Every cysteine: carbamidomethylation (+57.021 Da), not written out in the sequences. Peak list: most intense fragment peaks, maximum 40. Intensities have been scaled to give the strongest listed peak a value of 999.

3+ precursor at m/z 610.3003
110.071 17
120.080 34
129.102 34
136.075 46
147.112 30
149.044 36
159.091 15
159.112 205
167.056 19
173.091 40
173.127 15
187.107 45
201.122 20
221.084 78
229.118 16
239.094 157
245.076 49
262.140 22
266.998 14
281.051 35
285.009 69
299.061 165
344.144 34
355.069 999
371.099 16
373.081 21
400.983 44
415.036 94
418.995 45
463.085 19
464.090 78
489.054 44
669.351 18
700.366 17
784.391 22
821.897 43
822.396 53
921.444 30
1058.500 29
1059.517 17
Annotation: 147.112 y1, 262.140 y2, 669.351 y5, 784.391 y6, 921.444 y7, 1058.500 y8, 821.897 y13++, 187.107 b2, 129.102 y1-H2O, 159.112 a2, 110.071 imm(H), 120.080 imm(F), 822.396 y13++ 13C
ID: SVDEVIQHHDFFLDK
Chance of being right: 99%
Mods: none
Calculated mass: 1827.8792 Da
Explained intensity: 21%
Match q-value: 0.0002
Observed mass: 1827.879 Da

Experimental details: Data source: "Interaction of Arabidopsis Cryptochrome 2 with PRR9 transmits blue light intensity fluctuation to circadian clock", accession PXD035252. Species sampled: Arabidopsis thaliana. enzyme=trypsin. For these measurements the instrument was Orbitrap Fusion Lumos and fragmentation was done by HCD.